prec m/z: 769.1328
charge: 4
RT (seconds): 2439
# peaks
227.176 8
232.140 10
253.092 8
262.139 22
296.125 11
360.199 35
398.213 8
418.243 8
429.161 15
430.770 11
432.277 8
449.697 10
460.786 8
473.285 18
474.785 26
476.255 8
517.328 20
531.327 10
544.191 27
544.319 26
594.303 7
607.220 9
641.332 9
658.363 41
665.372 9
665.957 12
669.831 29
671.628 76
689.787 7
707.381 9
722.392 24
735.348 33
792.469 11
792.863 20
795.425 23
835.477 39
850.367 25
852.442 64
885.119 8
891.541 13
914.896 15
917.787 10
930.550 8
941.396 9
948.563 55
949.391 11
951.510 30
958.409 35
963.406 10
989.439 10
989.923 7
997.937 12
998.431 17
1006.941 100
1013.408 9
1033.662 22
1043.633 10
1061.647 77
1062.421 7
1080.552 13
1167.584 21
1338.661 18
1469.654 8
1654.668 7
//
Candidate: LIKAHGTAVGLPSEDDMGNSEVGHNALGAGR
ID confidence: 99%
Mods: none
Precursor error: -0.8 ppm
Matched intensity: 74%
Bond coverage: 21 of 30
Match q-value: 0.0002
Stretches of unproven order: K3-A8, G18-N19, G28-A29, G30-R31
Ions assigned: y2 at 232.140 | y4 at 360.199 | y5 at 473.285 | y6 at 544.319 | y7 at 658.363 | y8 at 795.425 | y8^2+ at 398.213 | y9 at 852.442 | y10 at 951.510 | y10^2+ at 476.255 | y11 at 1080.552 | y12 at 1167.584 | y14 at 1338.661 | y14^2+ at 669.831 | y15^2+ at 735.348 | y16^2+ at 792.863 | y17^2+ at 850.367 | y18^2+ at 914.896 | y19^2+ at 958.409 | y20^2+ at 1006.941 | y20^3+ at 671.628 | b2 at 227.176 | b8 at 792.469 | b9 at 891.541 | b10 at 948.563 | b10^2+ at 474.785 | b11 at 1061.647 | b11^2+ at 531.327 | y7-17 at 641.332 | y20-18^2+ at 997.937 | y20-17^2+ at 998.431 | b10-18 at 930.550 | b11-18 at 1043.633 | internal PSED at 429.161 | internal PSEDD at 544.191

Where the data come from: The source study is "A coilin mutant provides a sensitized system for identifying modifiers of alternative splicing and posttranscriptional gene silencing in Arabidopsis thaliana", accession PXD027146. Species: Arabidopsis thaliana. Conditions of this sample: strain: Col-0; material: seedlings; time: 2 weeks old. Proteolysis: trypsin. Fragmentation was carried out by HCD, with Q Exactive as the instrument.